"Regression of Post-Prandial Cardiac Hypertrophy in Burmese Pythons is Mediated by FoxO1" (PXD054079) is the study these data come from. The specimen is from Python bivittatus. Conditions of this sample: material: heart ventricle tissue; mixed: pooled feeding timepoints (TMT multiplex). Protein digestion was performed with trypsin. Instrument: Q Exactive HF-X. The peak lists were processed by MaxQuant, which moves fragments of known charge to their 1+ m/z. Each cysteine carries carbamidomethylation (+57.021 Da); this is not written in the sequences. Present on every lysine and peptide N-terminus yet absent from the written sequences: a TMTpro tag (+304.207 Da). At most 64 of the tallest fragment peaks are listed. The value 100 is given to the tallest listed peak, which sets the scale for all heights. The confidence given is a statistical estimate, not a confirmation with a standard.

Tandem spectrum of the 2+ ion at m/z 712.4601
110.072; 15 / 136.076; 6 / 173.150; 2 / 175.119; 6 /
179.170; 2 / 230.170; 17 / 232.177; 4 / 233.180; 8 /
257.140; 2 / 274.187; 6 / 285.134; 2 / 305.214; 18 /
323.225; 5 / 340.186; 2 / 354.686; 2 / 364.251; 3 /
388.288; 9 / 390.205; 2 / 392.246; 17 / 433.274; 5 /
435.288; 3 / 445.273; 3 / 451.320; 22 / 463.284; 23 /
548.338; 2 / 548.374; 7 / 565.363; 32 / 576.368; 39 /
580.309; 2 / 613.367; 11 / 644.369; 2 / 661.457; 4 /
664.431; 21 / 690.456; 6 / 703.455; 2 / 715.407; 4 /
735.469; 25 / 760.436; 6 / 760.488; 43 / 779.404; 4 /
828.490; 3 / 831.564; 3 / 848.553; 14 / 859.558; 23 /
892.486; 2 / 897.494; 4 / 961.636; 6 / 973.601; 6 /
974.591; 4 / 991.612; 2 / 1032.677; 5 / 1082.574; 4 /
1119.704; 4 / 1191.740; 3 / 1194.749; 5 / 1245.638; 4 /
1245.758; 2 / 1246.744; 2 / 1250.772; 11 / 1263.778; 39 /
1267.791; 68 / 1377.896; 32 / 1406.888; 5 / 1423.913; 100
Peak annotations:
1423.913 → precursor
760.488 → b5
576.368 → b3
565.363 → y2
735.469 → y4
859.558 → b6
463.284 → b2
451.320 → y1
664.431 → y3
305.214 → tag ion
392.246 → b1
848.553 → y5
548.374 → a3
961.636 → y6
973.601 → b7
1032.677 → y7
974.591 → b7 M+1
435.288 → a2
445.273 → b2-18
364.251 → a1
831.564 → a6
548.338 → y2-17
703.455 → precursor-18^2
ID: SALLAVNK (99%)
Chemical formula: C52[13C]14H116N12[15N]4O17
Explained intensity: 56%
Backbone bonds with an ion: 7 of 7
Taxon: Python bivittatus
Measured neutral mass: 1422.906 Da
Residues the ladder does not order: none